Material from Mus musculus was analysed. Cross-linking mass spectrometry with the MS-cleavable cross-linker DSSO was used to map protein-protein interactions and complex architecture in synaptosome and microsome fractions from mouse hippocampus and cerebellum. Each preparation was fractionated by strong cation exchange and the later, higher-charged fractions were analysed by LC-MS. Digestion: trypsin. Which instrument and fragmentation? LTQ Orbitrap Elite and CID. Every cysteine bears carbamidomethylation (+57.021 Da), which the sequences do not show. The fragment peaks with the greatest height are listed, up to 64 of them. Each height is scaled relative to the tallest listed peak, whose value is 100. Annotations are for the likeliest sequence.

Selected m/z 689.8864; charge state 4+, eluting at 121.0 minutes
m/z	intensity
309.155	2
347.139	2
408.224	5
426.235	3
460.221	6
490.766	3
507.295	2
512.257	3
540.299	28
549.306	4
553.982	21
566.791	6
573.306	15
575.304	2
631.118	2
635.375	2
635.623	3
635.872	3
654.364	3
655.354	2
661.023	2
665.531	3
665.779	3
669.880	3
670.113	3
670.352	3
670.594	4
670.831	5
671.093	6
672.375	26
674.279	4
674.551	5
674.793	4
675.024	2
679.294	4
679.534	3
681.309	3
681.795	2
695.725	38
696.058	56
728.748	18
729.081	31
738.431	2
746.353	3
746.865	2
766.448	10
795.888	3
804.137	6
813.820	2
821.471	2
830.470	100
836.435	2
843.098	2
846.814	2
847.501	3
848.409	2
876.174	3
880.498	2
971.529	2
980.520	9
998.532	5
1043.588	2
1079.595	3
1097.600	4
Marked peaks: {"y13++": 738.431, "y15++ +PS": 830.470, "y15+++": 553.982, "y20+++": 695.725, "y21+++ +V": 728.748, "y22+++ +L": 766.448, "y23+++ +L": 804.137, "b3 +MSQ": 347.139, "b4 +L": 460.221, "b5 +L": 573.306, "b6 +V": 672.375, "b10": 998.532, "b11 +V": 1097.600, "y15-H2O++": 821.471, "b6-H2O": 654.364, "b6-NH3": 655.354, "b10-H2O": 980.520, "b11-H2O": 1079.595, "internal PGATV": 426.235, "y20+++ M+1": 696.058, "y21+++ M+1": 729.081}
Peptide candidates:
* MSQLLVPGATVPSPLRPWGPQTKPAK: 0.90
Modified residues: none
Elemental formula: C126H206N34O33S
Monoisotopic mass: 2755.5207 Da
Share of listed intensity explained: 70%
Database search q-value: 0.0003
Species: Mus musculus
Observed mass: 2755.516 Da
Order not shown by the fragments: M1-Q3, P7-T10, P12-S13, P14-K26